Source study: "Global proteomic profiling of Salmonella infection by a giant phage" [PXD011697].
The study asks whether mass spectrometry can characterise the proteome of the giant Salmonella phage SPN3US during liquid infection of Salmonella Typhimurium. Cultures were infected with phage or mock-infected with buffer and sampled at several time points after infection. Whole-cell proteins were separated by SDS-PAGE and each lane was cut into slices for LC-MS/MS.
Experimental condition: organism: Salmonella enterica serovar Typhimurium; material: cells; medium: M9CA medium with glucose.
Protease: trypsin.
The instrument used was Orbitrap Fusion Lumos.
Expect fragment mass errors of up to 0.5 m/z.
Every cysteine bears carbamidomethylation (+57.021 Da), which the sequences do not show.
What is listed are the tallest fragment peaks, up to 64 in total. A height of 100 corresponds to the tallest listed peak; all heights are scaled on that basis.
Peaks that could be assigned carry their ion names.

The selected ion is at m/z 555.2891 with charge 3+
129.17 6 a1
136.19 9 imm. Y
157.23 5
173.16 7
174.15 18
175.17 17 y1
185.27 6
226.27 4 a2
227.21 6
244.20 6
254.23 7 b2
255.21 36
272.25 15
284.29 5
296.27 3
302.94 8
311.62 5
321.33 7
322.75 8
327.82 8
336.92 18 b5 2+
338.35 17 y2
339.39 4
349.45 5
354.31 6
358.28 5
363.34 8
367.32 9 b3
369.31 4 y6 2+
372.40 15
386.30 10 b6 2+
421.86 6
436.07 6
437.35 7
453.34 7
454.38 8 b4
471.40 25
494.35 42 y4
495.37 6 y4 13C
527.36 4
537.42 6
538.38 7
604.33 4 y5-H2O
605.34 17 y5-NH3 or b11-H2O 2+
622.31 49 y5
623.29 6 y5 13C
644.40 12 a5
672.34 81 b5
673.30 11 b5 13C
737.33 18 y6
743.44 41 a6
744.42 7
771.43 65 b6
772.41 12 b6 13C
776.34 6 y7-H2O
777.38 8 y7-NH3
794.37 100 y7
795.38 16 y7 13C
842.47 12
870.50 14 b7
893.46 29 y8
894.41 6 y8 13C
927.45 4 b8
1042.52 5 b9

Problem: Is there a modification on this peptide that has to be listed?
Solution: Yes, it carries dioxidation on W5.

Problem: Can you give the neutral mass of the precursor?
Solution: Evaluating 3 × (m/z − 1.00728) gives 1662.845 Da.

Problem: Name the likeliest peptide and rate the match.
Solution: RPLSW(diox)VVGDQGVYR
Confidence: 85%

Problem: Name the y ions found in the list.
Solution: y1, y2, y4, y5, y6, y7 and y8.

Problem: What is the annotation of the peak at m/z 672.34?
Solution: What appears at m/z 672.34 is b5, namely the first 5 residues (RPLSW), charge 1+.